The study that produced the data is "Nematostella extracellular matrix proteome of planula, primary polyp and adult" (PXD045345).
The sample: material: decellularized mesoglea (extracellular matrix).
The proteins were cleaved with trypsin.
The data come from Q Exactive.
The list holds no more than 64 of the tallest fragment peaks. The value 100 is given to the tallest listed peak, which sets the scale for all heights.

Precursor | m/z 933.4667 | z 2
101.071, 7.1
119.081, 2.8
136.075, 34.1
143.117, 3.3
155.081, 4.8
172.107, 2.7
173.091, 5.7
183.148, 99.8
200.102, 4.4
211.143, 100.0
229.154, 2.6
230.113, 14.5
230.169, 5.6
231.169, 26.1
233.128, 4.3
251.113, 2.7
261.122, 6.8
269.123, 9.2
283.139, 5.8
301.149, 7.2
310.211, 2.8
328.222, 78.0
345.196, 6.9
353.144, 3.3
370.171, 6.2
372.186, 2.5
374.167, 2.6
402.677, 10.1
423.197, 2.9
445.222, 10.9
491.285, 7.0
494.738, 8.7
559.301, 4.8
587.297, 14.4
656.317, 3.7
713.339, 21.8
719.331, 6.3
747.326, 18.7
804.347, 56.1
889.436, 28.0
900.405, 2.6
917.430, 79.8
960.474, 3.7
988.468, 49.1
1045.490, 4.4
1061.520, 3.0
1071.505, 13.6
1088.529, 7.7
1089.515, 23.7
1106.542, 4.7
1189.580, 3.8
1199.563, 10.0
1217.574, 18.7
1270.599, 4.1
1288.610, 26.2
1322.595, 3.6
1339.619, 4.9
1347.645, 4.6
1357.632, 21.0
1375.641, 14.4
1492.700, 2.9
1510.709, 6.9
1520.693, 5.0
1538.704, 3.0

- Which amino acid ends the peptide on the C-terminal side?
  Valine, V.

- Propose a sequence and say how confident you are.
  [+229.1629]-DNQC[+57.0215]GIATQASYPLV (99%)

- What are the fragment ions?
  211.143 -> PL internal, 183.148 -> PL-28 internal, 917.430 -> b6, 328.222 -> y3, 804.347 -> b5, 988.468 -> b7, 136.075 -> Y immonium, 889.436 -> a6, 1288.610 -> b10, 231.169 -> y2, 1089.515 -> b8, 1357.632 -> b11-18, 1217.574 -> b9, 747.326 -> b4, 230.113 -> TQ internal, 1375.641 -> b11, 587.297 -> b3, 1071.505 -> b8-18, 1199.563 -> b9-18, 301.149 -> ATQ internal, 101.071 -> Q immonium, 491.285 -> y4, 345.196 -> b1, 1510.709 -> a12, 261.122 -> YP internal, 719.331 -> a4, 283.139 -> ATQ-18 internal, 173.091 -> AT internal, 230.169 -> cleaved tag, 1520.693 -> b12-18, 559.301 -> a3, 155.081 -> AT-18 internal, 1347.645 -> a11, 200.102 -> QA internal, 233.128 -> YP-28 internal, 1270.599 -> b10-18, 1189.580 -> a9, 960.474 -> a7, 1538.704 -> b12, 1061.520 -> a8, 310.211 -> y3-18, 172.107 -> QA-28 internal, 900.405 -> b6-17, 372.186 -> ATQA internal

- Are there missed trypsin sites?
  Count: 0.

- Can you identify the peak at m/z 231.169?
  The ion at m/z 231.169 is y2, corresponding to the last 2 residues (LV), charge 1+.

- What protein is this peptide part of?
  Cathepsin L (NEMVEDRAFT_v1g180651, A7RPY5), residues 311 to 325.

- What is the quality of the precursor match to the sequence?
  Against the calculated m/z of 933.4669, the error is -0.2 ppm.